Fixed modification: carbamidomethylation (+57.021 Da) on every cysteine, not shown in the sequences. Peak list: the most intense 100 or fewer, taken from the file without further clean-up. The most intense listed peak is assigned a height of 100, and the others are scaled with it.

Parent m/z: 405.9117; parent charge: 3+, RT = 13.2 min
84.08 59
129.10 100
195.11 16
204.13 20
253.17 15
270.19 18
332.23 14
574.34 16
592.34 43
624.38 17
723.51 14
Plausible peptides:
#1 IRKPEPYKGK: high, 90%
Chemical formula: C56H94N16O14
Monoisotopic mass: 1214.7135 Da
Mass error: -0.2 ppm
Cleavages seen: 4 of 9
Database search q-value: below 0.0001
Precursor neutral mass: 1214.713 Da
Order not fixed by the main ion series: I1-R2, K3-E5, P6-Y7, G9-K10
Interpreted peaks: 204.13 (y(2)); 332.23 (y(3)); 592.34 (y(5)); 270.19 (b(2)); 624.38 (b(5)); 129.10 (y(1)-H2O); 253.17 (b(2)-NH3); 84.08 (imm. K-NH3)

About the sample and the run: Biological source: Microbacterium sp. The sample: strain: Viu2A. The digest was prepared with trypsin. For these measurements the instrument was Q Exactive HF.